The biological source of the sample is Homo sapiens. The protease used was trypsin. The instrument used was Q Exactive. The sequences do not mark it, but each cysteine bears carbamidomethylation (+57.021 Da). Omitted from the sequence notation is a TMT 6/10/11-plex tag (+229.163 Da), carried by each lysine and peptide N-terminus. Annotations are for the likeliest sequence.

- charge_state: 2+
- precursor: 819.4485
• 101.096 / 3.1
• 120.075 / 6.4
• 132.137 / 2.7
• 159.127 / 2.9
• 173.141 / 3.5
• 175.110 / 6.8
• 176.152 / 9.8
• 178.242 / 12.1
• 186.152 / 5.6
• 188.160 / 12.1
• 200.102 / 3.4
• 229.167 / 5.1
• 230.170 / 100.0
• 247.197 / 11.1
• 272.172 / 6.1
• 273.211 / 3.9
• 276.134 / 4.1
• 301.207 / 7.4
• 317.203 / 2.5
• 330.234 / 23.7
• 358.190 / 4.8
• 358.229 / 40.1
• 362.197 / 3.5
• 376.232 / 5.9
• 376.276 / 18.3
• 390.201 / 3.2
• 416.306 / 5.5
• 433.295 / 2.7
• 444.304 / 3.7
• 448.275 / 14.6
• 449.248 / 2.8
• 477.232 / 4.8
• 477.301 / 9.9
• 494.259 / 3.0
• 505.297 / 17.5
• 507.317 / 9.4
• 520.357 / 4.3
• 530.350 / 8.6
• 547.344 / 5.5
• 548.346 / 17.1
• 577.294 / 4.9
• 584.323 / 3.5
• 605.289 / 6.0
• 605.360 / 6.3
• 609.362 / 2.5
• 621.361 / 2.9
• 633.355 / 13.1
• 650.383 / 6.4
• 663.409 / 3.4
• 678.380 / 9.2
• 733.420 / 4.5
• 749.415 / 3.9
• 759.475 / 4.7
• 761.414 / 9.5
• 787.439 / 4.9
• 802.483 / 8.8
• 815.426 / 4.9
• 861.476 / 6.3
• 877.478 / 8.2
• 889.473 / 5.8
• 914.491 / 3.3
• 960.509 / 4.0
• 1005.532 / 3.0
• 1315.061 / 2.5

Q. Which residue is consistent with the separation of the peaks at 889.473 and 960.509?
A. A gap of 71.036 fits alanine (A), residue mass 71.037.

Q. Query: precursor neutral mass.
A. Take the m/z, subtract 1.00728, multiply what remains by 2, and you get 1636.882 Da.

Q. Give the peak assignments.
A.
376.276: y1 +K
507.317: y2 +M
621.361: y3 +N
678.380: y4 +G
749.415: y5 +A
877.478: y7 +GA
1005.532: y8 +Q
358.229: b1 +Q
505.297: b2 +F
633.355: b3 +Q
761.414: b4 +Q
889.473: b6 +GA
960.509: b7 +A
330.234: a1
477.301: a2
605.360: a3
733.420: a4
861.476: a6
200.102: internal GAA
230.170: tag ion

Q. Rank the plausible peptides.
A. QFQQGAAGNMK (99%)

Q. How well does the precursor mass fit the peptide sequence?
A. The m/z calculates to 819.4453, so the error is +3.9 ppm.

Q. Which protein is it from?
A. Signal recognition particle subunit SRP54 (SRP54, P61011), residues 486 to 496.

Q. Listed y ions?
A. y1, y2, y3, y4, y5, y7 and y8.

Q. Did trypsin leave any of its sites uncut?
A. Count: 0.